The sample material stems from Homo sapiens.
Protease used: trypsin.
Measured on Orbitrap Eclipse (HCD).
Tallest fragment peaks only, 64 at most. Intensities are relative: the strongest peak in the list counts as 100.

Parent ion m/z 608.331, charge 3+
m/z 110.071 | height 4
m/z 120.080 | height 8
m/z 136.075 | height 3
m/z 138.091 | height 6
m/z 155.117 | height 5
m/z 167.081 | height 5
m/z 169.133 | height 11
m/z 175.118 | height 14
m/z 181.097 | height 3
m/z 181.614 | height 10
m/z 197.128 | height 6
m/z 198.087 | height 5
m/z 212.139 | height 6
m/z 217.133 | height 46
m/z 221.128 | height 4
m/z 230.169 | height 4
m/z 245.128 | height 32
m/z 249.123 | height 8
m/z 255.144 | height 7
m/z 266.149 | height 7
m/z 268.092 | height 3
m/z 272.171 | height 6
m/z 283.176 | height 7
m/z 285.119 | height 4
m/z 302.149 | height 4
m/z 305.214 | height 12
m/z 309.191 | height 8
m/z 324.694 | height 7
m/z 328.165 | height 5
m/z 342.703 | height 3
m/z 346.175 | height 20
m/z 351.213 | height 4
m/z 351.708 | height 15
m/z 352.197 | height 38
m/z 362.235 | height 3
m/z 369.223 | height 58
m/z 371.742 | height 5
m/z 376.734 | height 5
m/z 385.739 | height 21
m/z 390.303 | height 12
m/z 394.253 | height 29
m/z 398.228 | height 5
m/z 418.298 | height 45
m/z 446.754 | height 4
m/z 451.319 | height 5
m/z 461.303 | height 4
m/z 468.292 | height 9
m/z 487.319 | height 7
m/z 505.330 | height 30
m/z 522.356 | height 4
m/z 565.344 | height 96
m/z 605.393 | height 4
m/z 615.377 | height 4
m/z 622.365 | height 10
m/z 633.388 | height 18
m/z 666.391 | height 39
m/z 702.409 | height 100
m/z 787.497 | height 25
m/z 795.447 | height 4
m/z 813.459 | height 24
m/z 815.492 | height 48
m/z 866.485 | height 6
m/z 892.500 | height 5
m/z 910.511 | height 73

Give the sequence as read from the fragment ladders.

Precursor m/z 608.331, charge 3+, neutral mass 1821.971 Da.

y ladder (C-terminus first), start = water + proton (19.018):
y1 175.118: +156.100 = R
y2 272.171: +97.053 = P
y3 369.223: +97.052 = P
y4 468.292: +99.069 = V
y5 565.344: +97.052 = P
y6 666.391: +101.047 = T
y7 813.459: +147.068 = F
y8 910.511: +97.052 = P
From the last y ion to the intact peptide (MH+): 912.47 = a gap (residues unknown)

The b ions, taken from the N-terminus, build up from a proton (1.007):
b1 418.298: +417.291 = L/I with the terminal +304.21
b2 505.330: +87.032 = S
b3 633.388: +128.058 = Q

From b 633.388, y 910.511 and the neutral mass: 280.09 = a gap (residues unknown)

So far the sequence reads [+304.2071]-LSQ{280.09}PFTPVPPR, with masses in place of the unread parts. Mass does not tell L from I, so L stands for either.

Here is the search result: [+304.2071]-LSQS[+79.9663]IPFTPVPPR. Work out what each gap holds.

280.09 = S[+79.9663]I (calculated 280.082)
Calculated mass 1821.971 Da; observed 1821.971 Da.

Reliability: 99%
Peak labels: b4-H3PO4 at 702.409 | y5 at 565.344 | y8 at 910.511 | y3 at 369.223 | b5-H3PO4 at 815.492 | int PF-CO at 217.133 | b1 at 418.298 | y6 at 666.391 | y3-NH3 at 352.197 | int PF at 245.128 | b2 at 505.330 | y7 at 813.459 | int PFT at 346.175 | b3 at 633.388 | y1 at 175.118 | cleaved tag at 305.214 | a1 at 390.303 | int PV-CO at 169.133 | y4 at 468.292 | imm. F at 120.080 | int FT at 249.123 | y5^2+ at 283.176 | y2-NH3 at 255.144 | y6-H2O^2+ at 324.694 | b2-H2O at 487.319 | y2 at 272.171 | int PV at 197.128 | int PFT-H2O at 328.165 | y7-H2O^2+ at 398.228 | y8-H2O at 892.500 | a3 at 605.393 | y3-H2O at 351.213 | b3-H2O at 615.377 | int FT-CO at 221.128 | y7-H2O at 795.447 | y8-H2O^2+ at 446.754